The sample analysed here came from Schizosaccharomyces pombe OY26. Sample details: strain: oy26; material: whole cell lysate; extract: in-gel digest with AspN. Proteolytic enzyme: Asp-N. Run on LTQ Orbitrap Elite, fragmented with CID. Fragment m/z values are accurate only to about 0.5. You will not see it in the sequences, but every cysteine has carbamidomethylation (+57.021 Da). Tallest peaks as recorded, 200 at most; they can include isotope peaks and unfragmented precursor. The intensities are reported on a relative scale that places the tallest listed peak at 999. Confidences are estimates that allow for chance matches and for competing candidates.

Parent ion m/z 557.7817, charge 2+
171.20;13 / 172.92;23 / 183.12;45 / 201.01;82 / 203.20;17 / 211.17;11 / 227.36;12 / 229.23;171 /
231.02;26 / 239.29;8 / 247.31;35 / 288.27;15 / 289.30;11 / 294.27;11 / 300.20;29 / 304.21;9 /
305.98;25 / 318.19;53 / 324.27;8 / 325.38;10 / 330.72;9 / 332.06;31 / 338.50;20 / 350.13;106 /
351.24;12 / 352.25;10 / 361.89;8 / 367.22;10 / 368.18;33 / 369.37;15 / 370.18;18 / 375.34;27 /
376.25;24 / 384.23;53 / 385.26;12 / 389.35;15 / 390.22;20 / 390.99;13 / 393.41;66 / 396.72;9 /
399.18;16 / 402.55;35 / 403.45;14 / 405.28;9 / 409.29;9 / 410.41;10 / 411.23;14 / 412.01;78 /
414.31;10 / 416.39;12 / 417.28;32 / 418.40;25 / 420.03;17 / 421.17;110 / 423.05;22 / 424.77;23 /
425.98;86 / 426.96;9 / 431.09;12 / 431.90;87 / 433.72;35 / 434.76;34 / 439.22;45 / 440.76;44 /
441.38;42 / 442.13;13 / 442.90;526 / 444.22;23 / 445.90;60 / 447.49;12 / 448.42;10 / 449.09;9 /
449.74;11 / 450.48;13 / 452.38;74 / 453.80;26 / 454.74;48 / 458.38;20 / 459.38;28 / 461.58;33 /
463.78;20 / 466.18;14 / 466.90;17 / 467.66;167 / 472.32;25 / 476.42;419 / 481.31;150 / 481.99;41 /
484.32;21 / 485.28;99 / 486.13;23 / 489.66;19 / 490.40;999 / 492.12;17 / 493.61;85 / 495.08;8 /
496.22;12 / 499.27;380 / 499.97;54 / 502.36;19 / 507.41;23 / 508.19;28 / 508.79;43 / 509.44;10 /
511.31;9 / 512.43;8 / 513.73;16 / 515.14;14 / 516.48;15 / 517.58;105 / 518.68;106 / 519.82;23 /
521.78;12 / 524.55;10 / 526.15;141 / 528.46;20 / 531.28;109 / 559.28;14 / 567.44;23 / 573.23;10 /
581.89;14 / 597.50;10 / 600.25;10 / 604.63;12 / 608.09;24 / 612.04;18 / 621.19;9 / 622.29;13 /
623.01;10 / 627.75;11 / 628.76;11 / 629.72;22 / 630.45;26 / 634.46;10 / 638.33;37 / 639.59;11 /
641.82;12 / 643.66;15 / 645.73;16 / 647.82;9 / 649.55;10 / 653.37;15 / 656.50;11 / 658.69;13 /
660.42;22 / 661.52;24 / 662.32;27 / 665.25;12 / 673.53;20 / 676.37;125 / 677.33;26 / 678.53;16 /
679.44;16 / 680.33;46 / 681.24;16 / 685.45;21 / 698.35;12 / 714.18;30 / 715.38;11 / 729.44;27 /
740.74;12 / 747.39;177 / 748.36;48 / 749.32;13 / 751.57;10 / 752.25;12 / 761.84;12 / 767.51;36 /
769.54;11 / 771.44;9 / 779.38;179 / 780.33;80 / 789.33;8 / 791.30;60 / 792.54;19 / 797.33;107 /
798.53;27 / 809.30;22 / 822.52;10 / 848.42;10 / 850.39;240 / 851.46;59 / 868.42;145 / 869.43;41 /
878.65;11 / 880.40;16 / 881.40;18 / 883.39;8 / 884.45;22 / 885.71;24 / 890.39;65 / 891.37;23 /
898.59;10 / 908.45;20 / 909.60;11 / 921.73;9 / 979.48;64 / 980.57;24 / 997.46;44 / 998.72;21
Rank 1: ETHAKMVAEV (99%)
Molecular formula: C47H79N13O16S
Calculated mass: 1113.5488 Da
Precursor mass error: +0.0 ppm
Bonds covered: 8 of 9
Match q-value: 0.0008
Source protein: Elongation factor 3 (tef3, O94489)
Organism: Schizosaccharomyces pombe
Measured neutral mass: 1113.549 Da
Peptide ends: one end was not made by the enzyme
Order taken from the database: K5-M6
Assigned peaks: 229.23 -> y2-H2O, 231.02 -> b2, 318.19 -> y3, 350.13 -> b3-H2O, 351.24 -> b3-H2O M+1, 368.18 -> b3, 417.28 -> y4, 421.17 -> b4-H2O, 439.22 -> b4, 442.90 -> y8^2, 490.40 -> b9-H2O^2, 493.61 -> y9^2, 499.27 -> b9^2, 676.37 -> y6, 677.33 -> y6 M+1, 680.33 -> b6-H2O, 681.24 -> b6-H2O M+1, 729.44 -> y7-H2O, 747.39 -> y7, 748.36 -> y7 M+1, 779.38 -> b7-H2O, 797.33 -> b7, 850.39 -> b8-H2O, 868.42 -> b8, 869.43 -> b8 M+1, 884.45 -> y8, 979.48 -> b9-H2O, 997.46 -> b9